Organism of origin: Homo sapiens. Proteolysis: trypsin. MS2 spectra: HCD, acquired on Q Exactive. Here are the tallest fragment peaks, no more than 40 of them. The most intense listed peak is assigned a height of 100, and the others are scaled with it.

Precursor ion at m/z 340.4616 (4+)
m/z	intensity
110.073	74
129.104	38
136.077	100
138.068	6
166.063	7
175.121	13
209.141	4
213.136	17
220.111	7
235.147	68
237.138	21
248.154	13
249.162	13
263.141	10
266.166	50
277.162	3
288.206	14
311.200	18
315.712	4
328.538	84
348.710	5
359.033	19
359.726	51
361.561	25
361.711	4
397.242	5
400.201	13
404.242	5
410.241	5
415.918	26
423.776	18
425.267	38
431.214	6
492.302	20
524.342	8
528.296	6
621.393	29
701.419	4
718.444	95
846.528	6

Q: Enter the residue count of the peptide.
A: Number of residues: 11.

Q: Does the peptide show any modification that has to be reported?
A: No, nothing to report.

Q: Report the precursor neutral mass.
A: 1357.817 Da, the result of (m/z minus 1.00728) times 4.

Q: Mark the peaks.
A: 136.077 [imm. Y], 718.444 [y_6], 328.538 [y_8^3], 110.073 [imm. H], 235.147 [internal YV-CO], 359.726 [y_6^2], 266.166 [internal HK], 425.267 [y_3], 621.393 [y_5], 415.918 [y_10^3], 361.561 [y_9^3], 237.138 [internal VH], 492.302 [y_8^2], 311.200 [y_5^2], 423.776 [y_7^2], 213.136 [y_3^2], 288.206 [y_2], 175.121 [y_1], 400.201 [internal YVH], 249.162 [a_2], 263.141 [internal YV], 524.342 [y_4], 528.296 [internal YVHK], 701.419 [y_6-NH3], 209.141 [internal VH-CO], 277.162 [b_2]

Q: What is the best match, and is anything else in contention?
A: IYVHKPPVHIR
Assignment confidence: 0.99

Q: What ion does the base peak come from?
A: What appears at m/z 136.077 is imm. Y, namely the immonium ion of tyrosine.

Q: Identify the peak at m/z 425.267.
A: m/z 425.267: y_3, the last 3 residues (HIR), charge 1+.